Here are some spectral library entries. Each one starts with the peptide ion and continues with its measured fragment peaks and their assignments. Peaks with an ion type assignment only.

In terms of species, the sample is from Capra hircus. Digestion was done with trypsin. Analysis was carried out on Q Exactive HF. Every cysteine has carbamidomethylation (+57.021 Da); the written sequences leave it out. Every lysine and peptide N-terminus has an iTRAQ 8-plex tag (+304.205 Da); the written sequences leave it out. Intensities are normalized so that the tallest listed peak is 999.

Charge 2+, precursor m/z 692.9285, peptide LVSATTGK
305.210[245] [intact tag] 390.299[200] [a1] 418.293[999] [b1] 451.315[165] [y1] 489.366[104] [a2]
508.335[168] [y2] 517.362[297] [b2] 586.385[99] [b3-H2O] 604.396[165] [b3] 609.386[140] [y3]
657.419[62] [b4-H2O] 675.433[124] [b4] 710.432[88] [y4] 758.467[72] [b5-H2O] 776.470[57] [b5]
781.473[102] [y5] 868.503[235] [y6] 967.574[150] [y7]
Confidence: 99%

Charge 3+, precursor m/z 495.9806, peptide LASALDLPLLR
175.120[265] [y1] 418.292[633] [b1] 489.332[384] [b2] 498.341[999] [y4] 558.353[352] [b3-H2O]
576.359[242] [b3] 611.428[302] [y5] 726.449[364] [y6]
Confidence: 99%

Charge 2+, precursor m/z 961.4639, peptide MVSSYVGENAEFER
104.053[64] [imm(M)] 112.087[87] [imm(R-NH3)] 136.076[112] [imm(Y)] 157.096[67] [VG internal] 158.093[80] [y1-NH3]
175.119[604] [y1] 186.088[63] [NA internal] 277.117[100] [EF internal] 287.138[70] [y2-NH3] 301.114[65] [GEN internal]
304.163[74] [y2] 315.129[74] [ENA internal] 408.253[149] [a1] 434.197[62] [y3-NH3] 436.249[999] [b1]
451.232[237] [y3] 507.320[118] [a2] 535.319[169] [b2] 622.346[93] [b3] 651.310[105] [y5]
691.373[106] [b4-H2O] 709.385[95] [b4] 748.338[81] [y6-NH3] 765.350[195] [y6] 872.439[99] [b5]
894.398[67] [y7] 934.397[78] [y8-NH3] 951.422[264] [y8] 1050.488[176] [y9] 1213.526[106] [y10]
1300.573[146] [y11] 1387.611[491] [y12] 1486.679[398] [y13]
Confidence: 99%

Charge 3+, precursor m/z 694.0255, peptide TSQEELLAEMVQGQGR
101.071[149] [imm(Q)] 102.055[438] [imm(E)] 104.053[88] [imm(M)] 157.134[65] [LA-CO internal] 173.092[76] [AE-CO internal]
175.119[216] [y1] 185.129[77] [LA internal] 186.087[77] [QG internal] 201.088[193] [AE internal] 215.115[110] [y2-NH3]
232.141[137] [y2] 259.094[115] [EE internal] 332.125[71] [AEM internal] 406.255[225] [b1] 417.220[393] [y4]
493.287[159] [b2] 528.254[103] [y5-NH3] 545.278[307] [y5] 603.335[90] [b3-H2O] 621.346[249] [b3]
644.349[335] [y6] 722.393[63] [a4] 750.385[363] [b4] 758.361[67] [y7-NH3] 775.387[338] [y7]
851.442[137] [a5] 861.415[94] [b5-H2O] 879.431[999] [b5] 904.426[233] [y8] 975.475[315] [y9]
992.517[540] [b6] 1088.567[138] [y10] 1105.598[131] [b7]
Confidence: 99%

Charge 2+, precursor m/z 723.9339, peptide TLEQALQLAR
101.072[267] [imm(Q)] 112.087[137] [imm(R-NH3)] 158.093[233] [y1-NH3] 175.119[999] [y1] 229.130[201] [y2-NH3]
305.211[244] [intact tag] 313.187[267] [QAL internal] 359.244[188] [y3] 406.257[330] [b1] 470.273[147] [y4-NH3]
519.342[211] [b2] 648.384[359] [b3] 671.423[331] [y6] 776.438[250] [b4] 782.458[160] [y7-NH3]
799.473[554] [y7] 847.475[409] [b5] 928.523[453] [y8] 960.563[136] [b6] 1041.609[754] [y9]
Confidence: 99%